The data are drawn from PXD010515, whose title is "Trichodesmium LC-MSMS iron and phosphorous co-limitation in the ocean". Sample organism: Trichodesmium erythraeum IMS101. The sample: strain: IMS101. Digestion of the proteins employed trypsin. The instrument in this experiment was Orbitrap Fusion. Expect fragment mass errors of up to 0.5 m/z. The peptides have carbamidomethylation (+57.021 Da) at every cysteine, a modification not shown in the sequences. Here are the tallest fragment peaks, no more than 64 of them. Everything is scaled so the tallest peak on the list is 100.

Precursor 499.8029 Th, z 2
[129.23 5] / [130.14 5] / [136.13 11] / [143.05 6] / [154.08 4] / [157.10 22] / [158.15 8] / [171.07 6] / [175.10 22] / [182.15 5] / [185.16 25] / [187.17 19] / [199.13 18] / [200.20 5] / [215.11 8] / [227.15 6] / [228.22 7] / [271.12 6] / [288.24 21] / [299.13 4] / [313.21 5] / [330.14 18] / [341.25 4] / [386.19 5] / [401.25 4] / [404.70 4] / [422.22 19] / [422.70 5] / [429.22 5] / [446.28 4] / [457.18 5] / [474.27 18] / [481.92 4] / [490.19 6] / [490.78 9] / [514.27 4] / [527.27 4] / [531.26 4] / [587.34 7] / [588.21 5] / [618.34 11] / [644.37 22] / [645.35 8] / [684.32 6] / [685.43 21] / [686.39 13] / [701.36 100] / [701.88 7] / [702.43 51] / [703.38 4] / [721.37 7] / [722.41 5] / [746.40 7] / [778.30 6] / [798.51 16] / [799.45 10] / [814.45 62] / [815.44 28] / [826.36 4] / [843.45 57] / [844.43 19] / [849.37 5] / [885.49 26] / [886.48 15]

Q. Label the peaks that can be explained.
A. {"y1 +R": 175.10, "y2 +L": 288.24, "y4 +GE": 474.27, "y5 +I": 587.34, "y6 +G": 644.37, "y7 +G": 701.36, "y8 +I": 814.45, "y9 +A": 885.49, "b2 +IA": 185.16, "y2-17": 271.12, "y4-17": 457.18, "y7-17": 684.32, "a2 or y1-18": 157.10, "precursor-18^2": 490.78, "y6 isotope": 645.35, "y8 isotope": 815.44, "y9 isotope": 886.48}

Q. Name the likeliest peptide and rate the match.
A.
#1 IAIGGIGELR (prob. 0.99)

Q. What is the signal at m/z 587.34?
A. The peak at m/z 587.34 is y5: the last 5 residues (IGELR), charge 1+.

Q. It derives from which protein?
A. Beta-monoglucosyldiacylglycerol synthase (Tery_2749, Q110Z2), residues 276 to 285.